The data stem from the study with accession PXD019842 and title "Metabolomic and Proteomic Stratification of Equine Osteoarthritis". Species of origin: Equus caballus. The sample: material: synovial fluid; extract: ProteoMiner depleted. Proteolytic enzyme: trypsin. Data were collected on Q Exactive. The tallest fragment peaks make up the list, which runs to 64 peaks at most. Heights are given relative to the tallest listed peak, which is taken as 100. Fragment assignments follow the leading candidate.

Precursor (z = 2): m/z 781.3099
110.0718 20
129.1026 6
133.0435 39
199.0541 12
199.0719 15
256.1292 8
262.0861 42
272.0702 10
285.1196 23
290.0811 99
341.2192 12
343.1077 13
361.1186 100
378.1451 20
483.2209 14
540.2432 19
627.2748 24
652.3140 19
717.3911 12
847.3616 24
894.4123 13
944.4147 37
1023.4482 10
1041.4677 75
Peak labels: [(110.07, "imm(H)"), (133.04, "a1"), (256.13, "internal GPT"), (262.09, "a2"), (272.07, "b2-H2O"), (285.12, "y2"), (290.08, "b2"), (343.11, "b3-H2O"), (361.12, "b3"), (483.22, "y4"), (540.24, "y5"), (627.27, "y6"), (847.36, "y8"), (944.41, "y9"), (1023.45, "y10-H2O"), (1041.47, "y10")]
Sequence: C[Carbamidomethyl]EAC[Carbamidomethyl]PPGYSGPTHE - 0.99
Formula: C64H92N18O24S2
Precursor mass error: +5.1 ppm
Intensity explained: 84%
Bond coverage: 9 of 13
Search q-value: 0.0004
Organism: Equus caballus
Precursor neutral mass: 1560.605 Da
Cleavage: one end was not made by the enzyme